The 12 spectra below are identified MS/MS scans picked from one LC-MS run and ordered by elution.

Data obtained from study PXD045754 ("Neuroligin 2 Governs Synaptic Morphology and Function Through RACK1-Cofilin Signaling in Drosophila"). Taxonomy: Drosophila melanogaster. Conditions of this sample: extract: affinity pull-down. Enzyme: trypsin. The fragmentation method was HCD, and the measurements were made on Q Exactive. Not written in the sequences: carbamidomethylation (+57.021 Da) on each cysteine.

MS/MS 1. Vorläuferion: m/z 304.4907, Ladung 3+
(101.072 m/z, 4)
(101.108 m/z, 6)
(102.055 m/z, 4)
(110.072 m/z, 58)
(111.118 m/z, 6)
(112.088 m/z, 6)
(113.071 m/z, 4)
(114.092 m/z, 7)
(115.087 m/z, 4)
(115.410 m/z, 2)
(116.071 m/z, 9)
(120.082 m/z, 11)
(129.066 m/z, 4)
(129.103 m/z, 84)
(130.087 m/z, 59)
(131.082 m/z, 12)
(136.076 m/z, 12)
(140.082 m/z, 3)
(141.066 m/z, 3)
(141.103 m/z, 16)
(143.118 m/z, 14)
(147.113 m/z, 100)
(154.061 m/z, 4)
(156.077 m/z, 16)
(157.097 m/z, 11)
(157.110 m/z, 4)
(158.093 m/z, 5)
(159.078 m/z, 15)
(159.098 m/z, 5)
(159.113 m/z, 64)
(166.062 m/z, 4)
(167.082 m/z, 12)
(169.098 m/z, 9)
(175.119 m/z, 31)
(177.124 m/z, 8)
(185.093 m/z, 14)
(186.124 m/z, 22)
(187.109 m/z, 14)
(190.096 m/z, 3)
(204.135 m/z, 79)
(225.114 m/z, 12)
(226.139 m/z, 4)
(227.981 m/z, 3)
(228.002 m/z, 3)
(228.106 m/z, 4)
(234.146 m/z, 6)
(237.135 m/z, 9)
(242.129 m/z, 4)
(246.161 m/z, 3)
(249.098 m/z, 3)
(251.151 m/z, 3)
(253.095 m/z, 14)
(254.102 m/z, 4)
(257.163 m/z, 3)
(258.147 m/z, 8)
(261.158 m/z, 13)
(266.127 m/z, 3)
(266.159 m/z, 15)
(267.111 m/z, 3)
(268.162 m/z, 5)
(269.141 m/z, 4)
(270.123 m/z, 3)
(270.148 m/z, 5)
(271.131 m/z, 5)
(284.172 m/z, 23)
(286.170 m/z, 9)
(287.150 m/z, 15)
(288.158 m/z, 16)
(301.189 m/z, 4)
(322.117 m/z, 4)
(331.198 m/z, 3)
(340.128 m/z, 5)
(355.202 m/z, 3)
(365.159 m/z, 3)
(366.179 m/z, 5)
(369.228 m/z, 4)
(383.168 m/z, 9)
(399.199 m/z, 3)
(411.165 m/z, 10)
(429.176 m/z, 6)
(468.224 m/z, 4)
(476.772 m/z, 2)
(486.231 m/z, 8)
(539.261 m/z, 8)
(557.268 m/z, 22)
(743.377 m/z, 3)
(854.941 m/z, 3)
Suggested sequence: APSVASDHK, 0.99
Peak annotations:
| m/z | ion |
|---|---|
| 101.108 | imm. K |
| 110.072 | imm. H |
| 129.103 | y(1)-H2O |
| 130.087 | y(1)-NH3 |
| 141.103 | a(2) |
| 147.113 | y(1) |
| 169.098 | b(2) |
| 258.147 | int(SVA) |
| 284.172 | y(2) |
| 322.117 | int(SDH-H2O) |
| 340.128 | int(SDH) |
| 355.202 | b(4) |
| 399.199 | y(3) |
| 411.165 | int(ASDH) |
| 468.224 | y(4)-H2O |
| 486.231 | y(4) |
| 539.261 | y(5)-H2O |
| 557.268 | y(5) |
| 743.377 | y(7) |

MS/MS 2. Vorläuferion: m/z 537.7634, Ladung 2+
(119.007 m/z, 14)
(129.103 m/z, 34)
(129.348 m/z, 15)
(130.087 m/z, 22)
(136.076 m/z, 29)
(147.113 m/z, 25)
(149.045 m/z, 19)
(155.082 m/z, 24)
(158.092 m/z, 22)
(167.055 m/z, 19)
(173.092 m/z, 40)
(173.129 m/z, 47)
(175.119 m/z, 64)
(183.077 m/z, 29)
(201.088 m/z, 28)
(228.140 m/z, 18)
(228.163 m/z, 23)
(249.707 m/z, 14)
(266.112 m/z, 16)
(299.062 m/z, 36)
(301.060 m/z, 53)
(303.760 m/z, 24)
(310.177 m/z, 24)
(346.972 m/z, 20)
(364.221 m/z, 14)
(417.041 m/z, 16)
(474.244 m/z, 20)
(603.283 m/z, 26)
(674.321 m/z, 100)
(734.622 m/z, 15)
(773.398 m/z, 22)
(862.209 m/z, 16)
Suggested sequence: EATVAENNAR, 0.99
Peak annotations:
| m/z | ion |
|---|---|
| 158.092 | y(1)-NH3 |
| 173.092 | a(2) |
| 175.119 | y(1) |
| 183.077 | b(2)-H2O |
| 201.088 | b(2) |
| 474.244 | y(4) |
| 603.283 | y(5) |
| 674.321 | y(6) |
| 773.398 | y(7) |

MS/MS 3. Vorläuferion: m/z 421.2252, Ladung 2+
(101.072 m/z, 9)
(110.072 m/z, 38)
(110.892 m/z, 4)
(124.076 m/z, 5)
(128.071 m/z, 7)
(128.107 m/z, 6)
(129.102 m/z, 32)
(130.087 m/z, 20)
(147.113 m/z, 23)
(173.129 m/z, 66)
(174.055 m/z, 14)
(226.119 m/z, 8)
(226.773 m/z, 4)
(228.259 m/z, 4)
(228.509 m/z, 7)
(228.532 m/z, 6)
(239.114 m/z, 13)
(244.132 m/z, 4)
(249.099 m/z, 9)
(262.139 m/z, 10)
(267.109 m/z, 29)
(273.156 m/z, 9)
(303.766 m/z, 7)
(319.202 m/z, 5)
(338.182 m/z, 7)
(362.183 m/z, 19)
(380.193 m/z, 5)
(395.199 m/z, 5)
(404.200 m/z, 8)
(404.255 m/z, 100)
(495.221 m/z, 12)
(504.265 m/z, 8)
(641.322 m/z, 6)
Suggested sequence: TVHELDK, 0.95
Peak annotations:
| m/z | ion |
|---|---|
| 110.072 | imm. H |
| 129.102 | y(1)-H2O |
| 130.087 | y(1)-NH3 |
| 147.113 | y(1) |
| 173.129 | a(2) |
| 244.132 | y(2)-H2O |
| 262.139 | y(2) |
| 338.182 | b(3) |
| 362.183 | y(6)-NH3++ |
| 380.193 | int(HEL) |
| 495.221 | int(HELD) |
| 504.265 | y(4) |
| 641.322 | y(5) |

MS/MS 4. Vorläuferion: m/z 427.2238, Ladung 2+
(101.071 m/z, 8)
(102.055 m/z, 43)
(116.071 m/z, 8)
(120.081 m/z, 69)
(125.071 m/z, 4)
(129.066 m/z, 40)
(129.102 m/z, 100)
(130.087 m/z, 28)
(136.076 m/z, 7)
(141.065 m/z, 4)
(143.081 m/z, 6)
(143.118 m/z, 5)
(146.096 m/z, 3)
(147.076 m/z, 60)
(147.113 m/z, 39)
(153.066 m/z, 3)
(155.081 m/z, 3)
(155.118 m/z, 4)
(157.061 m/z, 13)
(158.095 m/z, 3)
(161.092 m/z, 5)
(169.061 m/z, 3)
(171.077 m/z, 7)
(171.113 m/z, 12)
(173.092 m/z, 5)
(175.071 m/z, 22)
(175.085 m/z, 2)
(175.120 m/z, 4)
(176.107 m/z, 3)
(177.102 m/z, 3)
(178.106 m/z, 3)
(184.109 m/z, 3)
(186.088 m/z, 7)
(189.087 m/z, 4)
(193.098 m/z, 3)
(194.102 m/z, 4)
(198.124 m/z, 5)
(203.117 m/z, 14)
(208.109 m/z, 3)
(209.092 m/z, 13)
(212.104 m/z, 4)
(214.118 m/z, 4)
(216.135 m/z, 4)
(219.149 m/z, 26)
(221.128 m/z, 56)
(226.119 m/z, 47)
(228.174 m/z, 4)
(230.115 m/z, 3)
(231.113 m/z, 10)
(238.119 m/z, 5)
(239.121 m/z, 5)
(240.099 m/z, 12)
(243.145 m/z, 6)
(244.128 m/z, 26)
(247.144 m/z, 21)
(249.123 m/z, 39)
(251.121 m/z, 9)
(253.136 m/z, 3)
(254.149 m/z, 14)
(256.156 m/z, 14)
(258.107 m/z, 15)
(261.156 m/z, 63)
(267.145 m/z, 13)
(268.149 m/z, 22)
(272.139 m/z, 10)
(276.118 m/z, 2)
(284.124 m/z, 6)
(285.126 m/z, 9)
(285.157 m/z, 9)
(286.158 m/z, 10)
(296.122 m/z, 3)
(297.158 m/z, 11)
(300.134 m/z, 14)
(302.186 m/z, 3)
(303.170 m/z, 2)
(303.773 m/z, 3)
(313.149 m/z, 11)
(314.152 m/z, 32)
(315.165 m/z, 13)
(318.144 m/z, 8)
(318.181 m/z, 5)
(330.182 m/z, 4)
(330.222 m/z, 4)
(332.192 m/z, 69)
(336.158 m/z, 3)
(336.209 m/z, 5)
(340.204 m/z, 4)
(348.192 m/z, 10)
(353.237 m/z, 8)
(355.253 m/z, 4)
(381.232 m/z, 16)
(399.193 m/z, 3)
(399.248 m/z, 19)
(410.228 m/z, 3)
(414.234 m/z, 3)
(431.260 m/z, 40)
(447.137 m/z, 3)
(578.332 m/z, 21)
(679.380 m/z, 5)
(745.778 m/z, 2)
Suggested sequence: SSTFVANK, 0.99
Peak annotations:
| m/z | ion |
|---|---|
| 120.081 | imm. F |
| 129.102 | y(1)-H2O |
| 130.087 | y(1)-NH3 |
| 147.076 | a(2) |
| 147.113 | y(1) |
| 157.061 | b(2)-H2O |
| 175.071 | b(2) |
| 216.135 | y(4)++ |
| 243.145 | y(2)-H2O |
| 244.128 | y(2)-NH3 |
| 258.107 | b(3)-H2O |
| 261.156 | y(2) |
| 276.118 | b(3) |
| 285.157 | int(VAN) |
| 315.165 | y(3)-NH3 |
| 318.144 | int(STF-H2O) |
| 318.181 | int(FVA) |
| 330.182 | int(TFV-H2O) |
| 332.192 | y(3) |
| 336.158 | int(STF) |
| 348.192 | int(TFV) |
| 414.234 | y(4)-NH3 |
| 431.260 | y(4) |
| 578.332 | y(5) |
| 679.380 | y(6) |

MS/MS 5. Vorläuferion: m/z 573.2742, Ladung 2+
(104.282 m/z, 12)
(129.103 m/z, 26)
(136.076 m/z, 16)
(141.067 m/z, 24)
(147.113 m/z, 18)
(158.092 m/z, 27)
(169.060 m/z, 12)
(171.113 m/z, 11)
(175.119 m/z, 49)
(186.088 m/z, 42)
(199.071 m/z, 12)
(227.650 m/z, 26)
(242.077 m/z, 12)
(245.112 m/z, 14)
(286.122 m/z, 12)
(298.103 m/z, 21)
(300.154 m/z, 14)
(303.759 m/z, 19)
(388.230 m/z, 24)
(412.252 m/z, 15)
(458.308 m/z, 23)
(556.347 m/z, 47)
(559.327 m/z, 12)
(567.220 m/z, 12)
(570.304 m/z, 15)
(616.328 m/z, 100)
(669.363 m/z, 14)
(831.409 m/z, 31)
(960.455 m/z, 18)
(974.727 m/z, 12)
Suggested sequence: ANESQPMGVGR, 0.99
Peak annotations:
| m/z | ion |
|---|---|
| 158.092 | a(2) |
| 169.060 | b(2)-NH3 |
| 175.119 | y(1) |
| 186.088 | b(2) |
| 286.122 | int(PMG) |
| 298.103 | b(3)-NH3 |
| 300.154 | y(6)-NH3++ |
| 388.230 | y(4) |
| 616.328 | y(6) |
| 831.409 | y(8) |
| 960.455 | y(9) |

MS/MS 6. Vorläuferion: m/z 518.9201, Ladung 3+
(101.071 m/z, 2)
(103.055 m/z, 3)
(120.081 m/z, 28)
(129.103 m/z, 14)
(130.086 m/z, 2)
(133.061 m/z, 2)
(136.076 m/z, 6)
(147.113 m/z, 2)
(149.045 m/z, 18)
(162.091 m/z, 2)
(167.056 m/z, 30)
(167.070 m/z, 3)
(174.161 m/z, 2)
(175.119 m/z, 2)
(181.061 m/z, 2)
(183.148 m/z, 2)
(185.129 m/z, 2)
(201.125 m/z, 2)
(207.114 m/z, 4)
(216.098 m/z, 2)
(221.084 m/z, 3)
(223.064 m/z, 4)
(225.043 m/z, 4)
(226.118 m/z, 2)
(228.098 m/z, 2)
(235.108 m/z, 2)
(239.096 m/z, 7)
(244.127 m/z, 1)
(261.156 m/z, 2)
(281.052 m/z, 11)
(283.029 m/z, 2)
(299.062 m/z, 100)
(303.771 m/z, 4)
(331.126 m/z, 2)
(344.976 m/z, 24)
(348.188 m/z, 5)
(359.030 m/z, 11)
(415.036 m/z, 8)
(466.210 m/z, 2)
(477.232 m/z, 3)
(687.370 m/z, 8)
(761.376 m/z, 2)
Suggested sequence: FSQDFDKPIESGGK, 0.90
Peak annotations:
| m/z | ion |
|---|---|
| 101.071 | imm. Q |
| 120.081 | imm. F |
| 129.103 | y(1)-H2O |
| 130.086 | y(1)-NH3 |
| 147.113 | y(1) |
| 207.114 | a(2) |
| 235.108 | b(2) |
| 244.127 | y(3)-NH3 |
| 261.156 | y(3) |
| 348.188 | y(4) |
| 477.232 | y(5) |
| 687.370 | y(7) |

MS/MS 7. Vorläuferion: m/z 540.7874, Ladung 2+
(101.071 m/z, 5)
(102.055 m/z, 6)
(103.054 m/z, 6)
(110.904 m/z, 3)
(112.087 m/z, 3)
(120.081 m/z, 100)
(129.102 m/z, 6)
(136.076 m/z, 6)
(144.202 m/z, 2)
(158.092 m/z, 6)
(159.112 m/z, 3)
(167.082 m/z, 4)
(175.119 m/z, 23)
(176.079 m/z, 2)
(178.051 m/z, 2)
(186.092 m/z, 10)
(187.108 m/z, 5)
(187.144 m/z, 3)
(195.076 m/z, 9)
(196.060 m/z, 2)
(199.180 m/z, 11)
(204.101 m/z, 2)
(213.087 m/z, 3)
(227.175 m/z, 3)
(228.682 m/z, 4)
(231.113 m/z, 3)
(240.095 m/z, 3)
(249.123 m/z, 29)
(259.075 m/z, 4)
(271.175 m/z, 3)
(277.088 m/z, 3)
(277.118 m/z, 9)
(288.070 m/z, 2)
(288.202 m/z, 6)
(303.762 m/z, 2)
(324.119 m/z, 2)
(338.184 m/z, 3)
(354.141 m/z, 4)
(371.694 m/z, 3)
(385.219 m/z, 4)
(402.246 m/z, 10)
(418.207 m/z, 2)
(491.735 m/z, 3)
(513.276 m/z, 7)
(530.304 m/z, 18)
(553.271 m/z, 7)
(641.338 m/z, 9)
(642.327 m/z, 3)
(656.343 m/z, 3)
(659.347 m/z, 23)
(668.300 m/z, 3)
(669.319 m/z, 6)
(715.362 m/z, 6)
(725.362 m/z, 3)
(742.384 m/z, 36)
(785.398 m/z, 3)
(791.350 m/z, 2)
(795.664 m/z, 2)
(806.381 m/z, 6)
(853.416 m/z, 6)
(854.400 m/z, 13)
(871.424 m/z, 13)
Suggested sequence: ILSVDTNYR, 0.90
Peak annotations:
| m/z | ion |
|---|---|
| 112.087 | imm. R-NH3 |
| 136.076 | imm. Y |
| 158.092 | y(1)-NH3 |
| 175.119 | y(1) |
| 199.180 | a(2) |
| 227.175 | b(2) |
| 338.184 | y(2) |
| 553.271 | y(4) |
| 668.300 | y(5) |
| 854.400 | y(7) |

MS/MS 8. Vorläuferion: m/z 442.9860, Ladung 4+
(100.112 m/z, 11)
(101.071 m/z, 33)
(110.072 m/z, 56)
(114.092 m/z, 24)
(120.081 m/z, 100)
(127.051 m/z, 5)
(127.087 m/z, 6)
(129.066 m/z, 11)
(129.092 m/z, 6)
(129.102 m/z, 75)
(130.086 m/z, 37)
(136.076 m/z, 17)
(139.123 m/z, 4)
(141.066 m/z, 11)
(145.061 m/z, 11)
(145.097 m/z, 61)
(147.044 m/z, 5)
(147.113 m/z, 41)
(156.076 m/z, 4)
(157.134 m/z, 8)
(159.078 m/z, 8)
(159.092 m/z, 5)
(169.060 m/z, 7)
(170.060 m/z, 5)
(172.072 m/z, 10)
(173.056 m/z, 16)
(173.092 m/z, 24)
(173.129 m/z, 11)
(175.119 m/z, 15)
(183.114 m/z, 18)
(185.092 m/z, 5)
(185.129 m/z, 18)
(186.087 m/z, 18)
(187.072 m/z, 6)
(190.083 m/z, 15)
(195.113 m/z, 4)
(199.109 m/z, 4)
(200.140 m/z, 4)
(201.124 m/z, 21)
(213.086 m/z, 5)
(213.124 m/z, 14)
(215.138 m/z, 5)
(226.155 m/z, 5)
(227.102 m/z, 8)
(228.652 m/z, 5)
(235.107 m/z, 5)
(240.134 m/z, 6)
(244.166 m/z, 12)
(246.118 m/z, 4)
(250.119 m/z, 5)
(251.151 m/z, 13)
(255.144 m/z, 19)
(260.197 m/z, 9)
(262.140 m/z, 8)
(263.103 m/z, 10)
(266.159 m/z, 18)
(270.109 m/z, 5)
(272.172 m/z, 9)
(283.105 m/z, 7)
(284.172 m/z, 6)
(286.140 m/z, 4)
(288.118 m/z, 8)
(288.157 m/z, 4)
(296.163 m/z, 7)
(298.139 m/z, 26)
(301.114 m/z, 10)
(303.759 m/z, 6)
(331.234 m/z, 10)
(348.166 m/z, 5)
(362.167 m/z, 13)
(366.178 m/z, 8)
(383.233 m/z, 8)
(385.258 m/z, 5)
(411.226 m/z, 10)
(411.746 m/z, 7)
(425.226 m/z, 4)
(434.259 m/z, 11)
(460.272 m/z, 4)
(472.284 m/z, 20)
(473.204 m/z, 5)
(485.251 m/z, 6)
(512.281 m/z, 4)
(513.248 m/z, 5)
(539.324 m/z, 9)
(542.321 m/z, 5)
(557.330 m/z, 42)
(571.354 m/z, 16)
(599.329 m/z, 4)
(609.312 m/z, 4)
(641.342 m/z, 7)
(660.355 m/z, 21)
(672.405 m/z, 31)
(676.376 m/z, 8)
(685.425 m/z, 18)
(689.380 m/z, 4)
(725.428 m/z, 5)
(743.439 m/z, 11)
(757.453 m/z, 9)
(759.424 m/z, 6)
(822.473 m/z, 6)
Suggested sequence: TADGQVFDLHKPEAIK, 0.99
Peak annotations:
| m/z | ion |
|---|---|
| 101.071 | imm. Q |
| 110.072 | imm. H |
| 120.081 | imm. F |
| 129.102 | y(1)-H2O |
| 130.086 | y(1)-NH3 |
| 145.097 | a(2) |
| 147.113 | y(1) |
| 173.092 | b(2) |
| 260.197 | y(2) |
| 270.109 | b(3)-H2O |
| 288.118 | b(3) |
| 298.139 | int(PEA) |
| 301.114 | int(DGQ) |
| 331.234 | y(3) |
| 366.178 | int(DLH) |
| 411.226 | int(PEAI) |
| 411.746 | y(7)++ |
| 460.272 | y(4) |
| 473.204 | b(5) |
| 513.248 | int(FDLH) |
| 539.324 | y(5)-H2O |
| 557.330 | y(5) |
| 599.329 | y(10)++ |
| 685.425 | y(6) |

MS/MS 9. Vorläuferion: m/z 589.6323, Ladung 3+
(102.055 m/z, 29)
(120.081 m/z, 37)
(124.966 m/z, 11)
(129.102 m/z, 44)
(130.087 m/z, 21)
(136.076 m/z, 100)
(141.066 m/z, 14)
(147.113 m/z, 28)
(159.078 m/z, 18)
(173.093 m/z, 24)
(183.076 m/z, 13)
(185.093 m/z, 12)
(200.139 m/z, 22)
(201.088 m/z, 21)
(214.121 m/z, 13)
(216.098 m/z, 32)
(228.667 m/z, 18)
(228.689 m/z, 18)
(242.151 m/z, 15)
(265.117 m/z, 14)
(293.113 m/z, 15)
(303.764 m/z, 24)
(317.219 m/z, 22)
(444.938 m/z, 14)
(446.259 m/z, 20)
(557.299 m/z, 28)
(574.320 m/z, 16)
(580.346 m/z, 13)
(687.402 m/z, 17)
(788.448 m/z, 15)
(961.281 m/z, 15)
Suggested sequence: EAVNTAYETTLQEGLK, 0.90
Peak annotations:
| m/z | ion |
|---|---|
| 102.055 | a(1) |
| 129.102 | y(1)-H2O |
| 130.087 | y(1)-NH3 |
| 136.076 | imm. Y |
| 147.113 | y(1) |
| 173.093 | a(2) |
| 183.076 | b(2)-H2O |
| 201.088 | b(2) |
| 216.098 | int(NT) |
| 242.151 | int(LQ) |
| 265.117 | int(YE-CO) |
| 293.113 | int(YE) |
| 317.219 | y(3) |
| 446.259 | y(4) |
| 557.299 | y(5)-NH3 |
| 574.320 | y(5) |
| 687.402 | y(6) |
| 788.448 | y(7) |

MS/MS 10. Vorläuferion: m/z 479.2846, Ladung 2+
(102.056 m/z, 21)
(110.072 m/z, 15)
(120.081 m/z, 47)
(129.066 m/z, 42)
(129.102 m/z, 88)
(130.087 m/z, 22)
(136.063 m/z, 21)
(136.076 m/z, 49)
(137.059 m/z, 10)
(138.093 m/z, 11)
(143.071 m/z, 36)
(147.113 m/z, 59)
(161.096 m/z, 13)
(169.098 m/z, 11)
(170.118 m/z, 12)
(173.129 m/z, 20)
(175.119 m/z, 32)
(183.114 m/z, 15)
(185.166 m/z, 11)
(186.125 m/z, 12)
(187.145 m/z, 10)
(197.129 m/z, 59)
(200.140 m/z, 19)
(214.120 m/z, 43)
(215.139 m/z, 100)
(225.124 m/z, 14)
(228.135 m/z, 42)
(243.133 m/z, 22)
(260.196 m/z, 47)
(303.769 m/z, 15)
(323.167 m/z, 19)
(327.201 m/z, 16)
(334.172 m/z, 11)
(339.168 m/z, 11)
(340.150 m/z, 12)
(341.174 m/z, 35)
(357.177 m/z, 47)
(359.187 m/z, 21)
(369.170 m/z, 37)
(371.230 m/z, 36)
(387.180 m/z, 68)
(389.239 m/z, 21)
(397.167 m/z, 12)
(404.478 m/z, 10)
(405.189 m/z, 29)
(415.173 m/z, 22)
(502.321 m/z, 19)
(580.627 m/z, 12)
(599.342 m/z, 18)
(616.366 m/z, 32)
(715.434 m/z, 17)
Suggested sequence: EIVNLELK, 0.99
Peak annotations:
| m/z | ion |
|---|---|
| 102.056 | a(1) |
| 129.102 | y(1)-H2O |
| 130.087 | y(1)-NH3 |
| 147.113 | y(1) |
| 215.139 | a(2) |
| 225.124 | b(2)-H2O |
| 243.133 | b(2) |
| 260.196 | y(2) |
| 327.201 | int(IVN) |
| 339.168 | int(NLE-H2O) |
| 357.177 | int(NLE) |
| 371.230 | y(3)-H2O |
| 389.239 | y(3) |
| 502.321 | y(4) |
| 599.342 | y(5)-NH3 |
| 616.366 | y(5) |
| 715.434 | y(6) |

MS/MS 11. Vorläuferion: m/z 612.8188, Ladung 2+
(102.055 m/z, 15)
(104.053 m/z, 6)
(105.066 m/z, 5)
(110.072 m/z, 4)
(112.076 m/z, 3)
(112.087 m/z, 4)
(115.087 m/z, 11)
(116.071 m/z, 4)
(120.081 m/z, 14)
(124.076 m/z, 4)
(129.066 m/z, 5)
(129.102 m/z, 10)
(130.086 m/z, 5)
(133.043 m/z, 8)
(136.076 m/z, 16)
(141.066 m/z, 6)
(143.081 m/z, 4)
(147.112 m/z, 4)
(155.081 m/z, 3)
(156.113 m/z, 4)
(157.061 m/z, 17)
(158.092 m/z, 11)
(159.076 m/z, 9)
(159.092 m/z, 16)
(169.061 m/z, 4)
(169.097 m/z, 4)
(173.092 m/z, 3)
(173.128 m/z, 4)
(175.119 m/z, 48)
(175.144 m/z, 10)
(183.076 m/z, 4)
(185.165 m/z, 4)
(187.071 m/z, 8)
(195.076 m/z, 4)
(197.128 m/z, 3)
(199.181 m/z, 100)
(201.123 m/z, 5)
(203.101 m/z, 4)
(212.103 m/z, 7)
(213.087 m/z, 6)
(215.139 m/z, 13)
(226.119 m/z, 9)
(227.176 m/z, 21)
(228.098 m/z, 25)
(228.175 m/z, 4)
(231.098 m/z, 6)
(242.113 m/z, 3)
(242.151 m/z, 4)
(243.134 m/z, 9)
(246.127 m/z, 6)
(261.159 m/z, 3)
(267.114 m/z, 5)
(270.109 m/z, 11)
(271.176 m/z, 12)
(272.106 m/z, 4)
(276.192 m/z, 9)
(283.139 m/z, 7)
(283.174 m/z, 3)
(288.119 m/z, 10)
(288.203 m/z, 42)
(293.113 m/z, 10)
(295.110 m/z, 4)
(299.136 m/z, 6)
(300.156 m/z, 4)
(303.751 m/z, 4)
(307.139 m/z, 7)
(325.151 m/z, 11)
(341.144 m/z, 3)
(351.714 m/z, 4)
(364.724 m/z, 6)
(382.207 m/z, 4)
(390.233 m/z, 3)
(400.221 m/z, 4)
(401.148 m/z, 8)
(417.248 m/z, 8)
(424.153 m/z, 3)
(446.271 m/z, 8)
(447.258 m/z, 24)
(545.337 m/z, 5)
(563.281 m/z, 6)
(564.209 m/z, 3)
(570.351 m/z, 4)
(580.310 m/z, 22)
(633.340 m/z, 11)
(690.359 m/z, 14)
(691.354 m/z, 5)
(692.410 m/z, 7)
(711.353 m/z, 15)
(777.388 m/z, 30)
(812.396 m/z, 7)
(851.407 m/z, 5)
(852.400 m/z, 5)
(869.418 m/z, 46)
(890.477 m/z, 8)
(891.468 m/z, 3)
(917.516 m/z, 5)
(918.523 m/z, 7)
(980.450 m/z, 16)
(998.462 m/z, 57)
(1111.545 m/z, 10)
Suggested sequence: LLEGTMYELR, 0.99
Peak annotations:
| m/z | ion |
|---|---|
| 102.055 | imm. E |
| 104.053 | imm. M |
| 112.087 | imm. R-NH3 |
| 136.076 | imm. Y |
| 141.066 | int(GT-H2O) |
| 158.092 | y(1)-NH3 |
| 159.076 | int(GT) |
| 169.061 | int(EG-H2O) |
| 175.119 | y(1) |
| 187.071 | int(EG) |
| 199.181 | a(2) |
| 215.139 | int(LE-CO) |
| 227.176 | b(2) |
| 243.134 | int(LE) |
| 267.114 | int(MY-CO) |
| 270.109 | int(EGT-H2O) |
| 271.176 | y(2)-NH3 |
| 288.119 | int(EGT) |
| 288.203 | y(2) |
| 293.113 | int(YE) |
| 295.110 | int(MY) |
| 300.156 | int(LEG) |
| 400.221 | y(3)-NH3 |
| 417.248 | y(3) |
| 424.153 | int(MYE) |
| 563.281 | y(4)-NH3 |
| 580.310 | y(4) |
| 711.353 | y(5) |
| 812.396 | y(6) |
| 851.407 | y(7)-H2O |
| 852.400 | y(7)-NH3 |
| 869.418 | y(7) |
| 980.450 | y(8)-H2O |
| 998.462 | y(8) |
| 1111.545 | y(9) |

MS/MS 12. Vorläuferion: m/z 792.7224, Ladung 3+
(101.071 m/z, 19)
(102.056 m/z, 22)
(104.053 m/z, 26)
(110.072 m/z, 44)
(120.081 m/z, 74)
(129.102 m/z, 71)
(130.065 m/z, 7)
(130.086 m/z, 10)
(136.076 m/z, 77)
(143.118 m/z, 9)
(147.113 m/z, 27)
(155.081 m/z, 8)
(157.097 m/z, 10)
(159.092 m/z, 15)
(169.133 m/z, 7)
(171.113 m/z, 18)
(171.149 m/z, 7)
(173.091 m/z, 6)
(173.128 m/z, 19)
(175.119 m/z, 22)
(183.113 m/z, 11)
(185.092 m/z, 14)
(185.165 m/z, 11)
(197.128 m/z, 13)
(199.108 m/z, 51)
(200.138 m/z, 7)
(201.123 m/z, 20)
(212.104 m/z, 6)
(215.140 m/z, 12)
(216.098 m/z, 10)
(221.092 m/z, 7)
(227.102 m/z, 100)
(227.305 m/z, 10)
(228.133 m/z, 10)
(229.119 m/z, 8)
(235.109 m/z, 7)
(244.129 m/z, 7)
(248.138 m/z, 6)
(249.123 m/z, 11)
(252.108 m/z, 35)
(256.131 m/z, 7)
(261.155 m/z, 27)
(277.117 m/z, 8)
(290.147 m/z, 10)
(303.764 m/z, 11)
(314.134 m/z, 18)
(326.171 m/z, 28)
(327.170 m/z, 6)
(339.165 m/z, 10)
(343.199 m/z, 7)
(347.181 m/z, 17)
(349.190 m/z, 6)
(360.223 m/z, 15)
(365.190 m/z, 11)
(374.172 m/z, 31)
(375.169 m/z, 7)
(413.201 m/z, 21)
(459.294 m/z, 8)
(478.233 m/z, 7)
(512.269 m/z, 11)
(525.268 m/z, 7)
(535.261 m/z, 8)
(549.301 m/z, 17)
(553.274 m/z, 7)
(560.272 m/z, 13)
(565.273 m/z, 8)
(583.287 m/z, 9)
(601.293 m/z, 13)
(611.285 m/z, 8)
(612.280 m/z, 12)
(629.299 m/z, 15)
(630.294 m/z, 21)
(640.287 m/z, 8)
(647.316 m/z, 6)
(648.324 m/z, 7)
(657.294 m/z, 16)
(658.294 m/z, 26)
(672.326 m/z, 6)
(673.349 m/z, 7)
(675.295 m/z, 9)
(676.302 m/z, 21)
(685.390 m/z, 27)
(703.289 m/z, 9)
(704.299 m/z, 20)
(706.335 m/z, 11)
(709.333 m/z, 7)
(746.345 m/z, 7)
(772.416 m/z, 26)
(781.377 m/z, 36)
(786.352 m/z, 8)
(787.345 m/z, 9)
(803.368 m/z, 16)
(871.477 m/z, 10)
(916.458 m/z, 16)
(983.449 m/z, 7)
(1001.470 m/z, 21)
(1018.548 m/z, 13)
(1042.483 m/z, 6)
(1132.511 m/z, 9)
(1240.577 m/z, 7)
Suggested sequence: HNLSTLDYGMPEFVSPEVVNK, 0.99
Peak annotations:
| m/z | ion |
|---|---|
| 102.056 | imm. E |
| 104.053 | imm. M |
| 110.072 | imm. H |
| 120.081 | imm. F |
| 129.102 | y(1)-H2O |
| 130.086 | y(1)-NH3 |
| 136.076 | imm. Y |
| 147.113 | y(1) |
| 244.129 | y(2)-NH3 |
| 252.108 | b(2) |
| 261.155 | y(2) |
| 314.134 | int(SPE) |
| 326.171 | int(PEV) |
| 343.199 | y(6)++ |
| 347.181 | b(3)-H2O |
| 360.223 | y(3) |
| 365.190 | b(3) |
| 374.172 | int(PEF) |
| 413.201 | int(VSPE) |
| 459.294 | y(4) |
| 535.261 | b(5)-H2O |
| 553.274 | b(5) |
| 560.272 | int(PEFVS) |
| 685.390 | y(6) |
| 772.416 | y(7) |
| 781.377 | b(7) |
| 871.477 | y(8) |
| 983.449 | b(9)-H2O |
| 1001.470 | b(9) |
| 1018.548 | y(9) |
| 1132.511 | b(10) |